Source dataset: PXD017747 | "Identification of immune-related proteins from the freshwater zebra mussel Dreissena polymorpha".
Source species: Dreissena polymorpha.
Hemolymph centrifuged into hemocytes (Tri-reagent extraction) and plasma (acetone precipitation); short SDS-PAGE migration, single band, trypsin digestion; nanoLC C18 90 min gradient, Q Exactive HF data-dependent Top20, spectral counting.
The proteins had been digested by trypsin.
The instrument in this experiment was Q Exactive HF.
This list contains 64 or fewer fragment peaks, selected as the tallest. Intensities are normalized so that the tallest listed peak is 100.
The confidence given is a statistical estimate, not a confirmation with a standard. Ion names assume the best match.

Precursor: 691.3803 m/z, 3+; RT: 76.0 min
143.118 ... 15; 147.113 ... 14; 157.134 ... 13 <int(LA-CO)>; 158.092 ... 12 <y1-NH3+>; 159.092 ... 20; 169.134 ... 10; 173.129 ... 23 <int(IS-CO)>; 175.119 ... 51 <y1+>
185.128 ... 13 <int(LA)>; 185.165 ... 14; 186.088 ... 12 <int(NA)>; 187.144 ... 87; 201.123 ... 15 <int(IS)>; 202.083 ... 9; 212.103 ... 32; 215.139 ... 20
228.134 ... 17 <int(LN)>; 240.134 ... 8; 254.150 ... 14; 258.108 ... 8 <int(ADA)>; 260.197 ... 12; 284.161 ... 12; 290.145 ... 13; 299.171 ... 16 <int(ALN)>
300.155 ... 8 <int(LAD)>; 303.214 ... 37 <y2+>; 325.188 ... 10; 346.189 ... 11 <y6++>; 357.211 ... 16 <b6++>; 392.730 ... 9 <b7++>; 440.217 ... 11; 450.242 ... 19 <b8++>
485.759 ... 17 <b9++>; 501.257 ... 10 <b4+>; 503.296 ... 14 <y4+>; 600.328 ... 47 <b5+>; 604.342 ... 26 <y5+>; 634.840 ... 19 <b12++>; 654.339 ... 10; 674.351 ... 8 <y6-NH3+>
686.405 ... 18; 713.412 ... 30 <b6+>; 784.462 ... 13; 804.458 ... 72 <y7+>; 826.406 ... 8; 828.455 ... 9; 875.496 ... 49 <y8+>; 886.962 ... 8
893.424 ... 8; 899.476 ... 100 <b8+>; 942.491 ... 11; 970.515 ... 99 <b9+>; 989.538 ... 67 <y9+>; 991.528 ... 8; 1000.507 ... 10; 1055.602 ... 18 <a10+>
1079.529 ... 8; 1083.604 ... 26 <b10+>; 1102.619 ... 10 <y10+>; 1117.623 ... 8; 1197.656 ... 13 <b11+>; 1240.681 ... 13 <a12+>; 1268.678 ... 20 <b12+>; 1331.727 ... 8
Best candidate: VRMNVLADALNAISTAEKR
Chance of being right: 99%
Modifications: none
Calculated mass: 2071.1208 Da
Share of listed intensity explained: 69%
Bond coverage: 14 of 18
Protein match: 40S ribosomal protein S15a (DPMN_024297, A0A9D4LNM8)
Location: 2-20